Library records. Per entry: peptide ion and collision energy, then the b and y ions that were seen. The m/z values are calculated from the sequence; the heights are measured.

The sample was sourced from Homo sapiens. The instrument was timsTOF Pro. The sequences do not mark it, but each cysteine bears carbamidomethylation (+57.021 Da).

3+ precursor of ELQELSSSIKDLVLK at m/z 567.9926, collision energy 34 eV
- (260.20 : 8) y2
- (359.27 : 42) y3
- (472.35 : 57) y4
- (500.24 : 56) b4
- (545.33 : 30) y10^2
- (587.38 : 41) y5
- (666.39 : 71) y12^2
- (715.47 : 62) y6
- (721.89 : 100) b13^2
- (786.96 : 87) y14^2
- (915.59 : 75) y8
- (1002.62 : 67) y9
- (1089.65 : 19) y10

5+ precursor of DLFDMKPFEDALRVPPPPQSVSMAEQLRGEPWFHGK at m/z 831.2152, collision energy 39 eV
- (229.12 : 16) b2
- (341.19 : 35) y3
- (376.19 : 20) b3
- (488.26 : 16) y4
- (491.21 : 25) b4
- (622.25 : 16) b5
- (674.34 : 21) y5
- (742.38 : 14) y12^2
- (750.35 : 12) b6
- (771.39 : 19) y6
- (777.89 : 26) y13^2
- (789.88 : 21) b13^2
- (839.42 : 100) b14^2
- (843.41 : 26) y14^2
- (886.93 : 21) y15^2
- (887.95 : 19) b15^2
- (936.46 : 55) y16^2
- (936.47 : 13) b16^2
- (979.98 : 44) y17^2
- (985.00 : 25) b17^2
- (1044.01 : 21) y18^2
- (1092.54 : 20) y19^2
- (1141.06 : 22) y20^2
- (1141.07 : 21) b20^2
- (1354.70 : 14) y11

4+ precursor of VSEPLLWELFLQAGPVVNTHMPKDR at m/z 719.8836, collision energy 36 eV
- (290.15 : 32) y2
- (413.20 : 34) b4
- (515.29 : 27) y4
- (526.29 : 19) b5
- (598.81 : 35) y10^2
- (639.37 : 50) b6
- (646.33 : 20) y5
- (647.34 : 40) y11^2
- (675.85 : 100) y12^2
- (711.37 : 65) y13^2
- (775.40 : 34) y14^2
- (783.39 : 42) y6
- (825.45 : 36) b7
- (831.94 : 29) y15^2
- (884.44 : 25) y7
- (905.48 : 32) y16^2
- (954.49 : 25) b8
- (962.02 : 39) y17^2
- (998.48 : 22) y8
- (1067.58 : 25) b9
- (1097.55 : 20) y9
- (1196.62 : 11) y10
- (1293.67 : 8) y11
- (1350.69 : 29) y12

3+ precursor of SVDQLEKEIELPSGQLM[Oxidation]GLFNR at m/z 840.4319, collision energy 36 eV
- (436.23 : 44) y3
- (521.77 : 79) b9^2
- (526.27 : 92) y9^2
- (586.30 : 100) b10^2
- (606.34 : 54) y5
- (618.31 : 98) y11^2
- (672.32 : 43) b6
- (674.86 : 75) y12^2
- (691.36 : 60) b12^2
- (753.37 : 39) y6
- (763.39 : 7) b14^2
- (866.46 : 51) y7
- (883.96 : 65) b16^2
- (929.46 : 46) b8
- (994.51 : 61) y8
- (1042.53 : 7) b19^2
- (1042.54 : 100) b9
- (1138.57 : 17) y10
- (1167.09 : 72) y20^2
- (1171.58 : 87) b10
- (1235.62 : 44) y11
- (1284.67 : 39) b11

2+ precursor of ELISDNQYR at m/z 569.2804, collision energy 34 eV
- (243.13 : 37) b2
- (356.22 : 28) b3
- (580.28 : 68) y4
- (695.31 : 34) y5
- (782.34 : 100) y6
- (895.43 : 50) y7
- (1008.51 : 23) y8

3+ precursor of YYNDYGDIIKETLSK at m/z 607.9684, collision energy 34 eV
- (347.23 : 61) y3
- (523.81 : 53) y9^2
- (552.32 : 55) y10^2
- (633.85 : 100) y11^2
- (691.36 : 47) y12^2
- (705.41 : 78) y6
- (748.39 : 68) y13^2
- (818.50 : 7) y7
- (931.58 : 32) y8
- (1046.61 : 32) y9
- (1103.63 : 7) y10
- (1266.69 : 26) y11

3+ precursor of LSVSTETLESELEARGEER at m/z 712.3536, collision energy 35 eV
- (359.19 : 54) y6^2
- (387.22 : 31) b4
- (480.25 : 64) y8^2
- (490.23 : 31) y4
- (588.29 : 42) y10^2
- (652.81 : 37) y11^2
- (709.35 : 35) y12^2
- (759.87 : 65) y13^2
- (824.39 : 48) y14^2
- (851.93 : 20) b16^2
- (874.92 : 100) y15^2
- (918.43 : 36) y16^2
- (967.97 : 45) y17^2
- (1011.48 : 52) y18^2

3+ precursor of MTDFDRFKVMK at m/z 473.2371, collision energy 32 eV
- (377.22 : 50) y3
- (521.24 : 50) b8^2
- (593.31 : 85) y9^2
- (643.83 : 96) y10^2
- (652.39 : 100) y5
- (923.51 : 32) y7
- (1041.48 : 23) b8
- (1070.58 : 39) y8

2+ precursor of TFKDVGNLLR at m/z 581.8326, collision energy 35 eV
- (249.12 : 44) b2
- (401.29 : 59) y3
- (492.25 : 29) b4
- (572.35 : 34) y5
- (671.42 : 44) y6
- (786.45 : 100) y7
- (875.46 : 14) b8
- (914.54 : 47) y8

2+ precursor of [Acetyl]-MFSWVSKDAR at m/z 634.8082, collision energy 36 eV
- (321.13 : 95) b2
- (361.18 : 5) y3
- (408.16 : 31) b3
- (489.28 : 5) y4
- (576.31 : 85) y5
- (675.38 : 100) y6
- (693.31 : 34) b5
- (861.46 : 31) y7
- (948.49 : 52) y8
- (1023.46 : 62) b8
- (1095.56 : 46) y9

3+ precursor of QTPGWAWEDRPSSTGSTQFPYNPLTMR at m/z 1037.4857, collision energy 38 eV
- (496.26 : 92) y8^2
- (570.27 : 68) b5
- (800.36 : 80) b14^2
- (806.89 : 100) y14^2
- (872.39 : 30) b16^2
- (956.43 : 24) b8
- (986.94 : 57) b18^2
- (991.50 : 69) y8
- (1020.50 : 76) y18^2
- (1060.48 : 42) b19^2
- (1138.57 : 39) y9
- (1441.17 : 81) y25^2

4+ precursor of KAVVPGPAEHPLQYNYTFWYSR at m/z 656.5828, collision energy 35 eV
- (262.15 : 95) y2
- (379.68 : 100) y5^2
- (398.28 : 62) b4
- (425.21 : 80) y3
- (493.77 : 68) b10^2
- (552.35 : 65) b6
- (598.84 : 59) b12^2
- (611.29 : 61) y4
- (662.87 : 76) b13^2
- (720.44 : 30) b8
- (744.40 : 87) b14^2
- (758.36 : 98) y5
- (801.43 : 79) b15^2
- (849.48 : 51) b9
- (859.41 : 73) y6
- (986.54 : 56) b10
- (1022.47 : 41) y7
- (1136.52 : 60) y8

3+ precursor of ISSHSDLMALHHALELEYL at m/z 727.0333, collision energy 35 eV
- (295.17 : 100) y2
- (425.21 : 38) b4
- (627.27 : 60) b6
- (666.33 : 80) y5
- (700.84 : 8) b13^2
- (740.36 : 31) b7
- (757.38 : 64) b14^2
- (821.90 : 70) b15^2
- (834.43 : 45) y14^2
- (878.45 : 94) b16^2
- (942.43 : 23) b9
- (942.97 : 57) b17^2
- (946.47 : 31) y16^2
- (1055.52 : 15) b10

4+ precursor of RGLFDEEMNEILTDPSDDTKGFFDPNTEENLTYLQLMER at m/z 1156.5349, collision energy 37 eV
- (327.21 : 69) b3
- (435.20 : 65) y3
- (548.29 : 39) y4
- (611.26 : 72) b10^2
- (667.81 : 100) b11^2
- (676.34 : 17) y5
- (724.35 : 38) b12^2
- (774.87 : 61) b13^2
- (789.43 : 46) y6
- (820.40 : 75) y13^2
- (925.95 : 39) y15^2
- (952.49 : 83) y7
- (978.43 : 23) b8
- (1053.54 : 59) y8
- (1092.48 : 60) b9
- (1166.62 : 38) y9
- (1182.54 : 58) b21^2
- (1273.62 : 55) y21^2
- (1280.67 : 62) y10
- (1387.12 : 66) b24^2